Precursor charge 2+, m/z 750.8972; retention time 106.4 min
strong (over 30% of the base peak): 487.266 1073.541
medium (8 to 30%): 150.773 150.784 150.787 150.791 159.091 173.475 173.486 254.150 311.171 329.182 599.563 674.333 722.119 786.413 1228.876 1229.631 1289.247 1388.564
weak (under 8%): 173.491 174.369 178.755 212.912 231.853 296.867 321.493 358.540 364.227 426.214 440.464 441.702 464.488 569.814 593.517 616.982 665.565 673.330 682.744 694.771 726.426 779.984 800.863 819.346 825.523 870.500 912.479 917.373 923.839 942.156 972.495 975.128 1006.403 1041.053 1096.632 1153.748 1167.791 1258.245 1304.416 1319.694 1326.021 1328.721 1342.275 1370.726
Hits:
1) ATVGVTWLADPGWK (0.99)
Chemical formula: C71H105N17O19 | Theoretical neutral mass: 1499.7773 Da | Precursor error: +1.7 ppm | Intensity explained: 33% | Backbone bonds with an ion: 7 of 13 | Source protein: Uncharacterized protein (CHLRE_06g278086v5, A8J990) | Protein's organism: Chlamydomonas reinhardtii | Observed mass: 1499.780 Da
Annotated peaks: 487.27 = y4, 673.33 = y6, 786.41 = y7, 972.50 = y8, 1073.54 = y9, 1229.63 = y11, 329.18 = b4, 254.15 = b3-H2O, 311.17 = b4-H2O, 159.09 = imm W

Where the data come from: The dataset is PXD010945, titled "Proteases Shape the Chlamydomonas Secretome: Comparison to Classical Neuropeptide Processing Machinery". The sample was taken from Chlamydomonas reinhardtii. Sample conditions: material: soluble secretome of mating gametes; extract: SDS-PAGE gel slice, tryptic digest. The enzyme used for digestion was trypsin. Instrument = Orbitrap Fusion.